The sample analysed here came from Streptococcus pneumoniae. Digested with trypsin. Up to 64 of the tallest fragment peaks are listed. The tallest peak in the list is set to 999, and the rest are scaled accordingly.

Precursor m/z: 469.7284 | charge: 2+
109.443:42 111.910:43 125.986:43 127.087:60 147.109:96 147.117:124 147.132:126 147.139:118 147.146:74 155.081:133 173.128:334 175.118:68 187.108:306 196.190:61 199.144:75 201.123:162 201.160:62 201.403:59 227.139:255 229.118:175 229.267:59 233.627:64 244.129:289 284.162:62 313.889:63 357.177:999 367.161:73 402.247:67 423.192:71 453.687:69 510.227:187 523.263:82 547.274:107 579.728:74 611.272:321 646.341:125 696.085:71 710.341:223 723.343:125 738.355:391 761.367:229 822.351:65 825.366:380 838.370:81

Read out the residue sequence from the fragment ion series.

The precursor, m/z 469.7284 with charge state 2+, has neutral mass 937.442 Da.

y series, C-terminal residue first, counted from water plus a proton (19.018):
y ion 423.192: +404.174 = residues not identified by this step
y ion 510.227: +87.035 = S
y ion 611.272: +101.045 = T
y ion 710.341: +99.069 = V
y ion 825.366: +115.025 = D
From the end of the y ladder to the whole peptide (MH+): 113.08 = L/I

So far the sequence reads LDVTS<gap 404.174>, with masses in place of the unread parts. Leu and Ile weigh the same, so both are written L.

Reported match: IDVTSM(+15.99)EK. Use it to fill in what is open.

M(+15.99)EK accounts for the 404.174 gap (calc. 404.173).
Peptide mass: 937.443 Da (calculated).

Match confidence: high, 99%
Explained peaks: 423.192 -> y3; 510.227 -> y4; 611.272 -> y5; 710.341 -> y6; 825.366 -> y7; 229.118 -> b2; 547.274 -> y5-CH4SO; 646.341 -> y6-CH4SO; 761.367 -> y7-CH4SO; 201.123 -> a2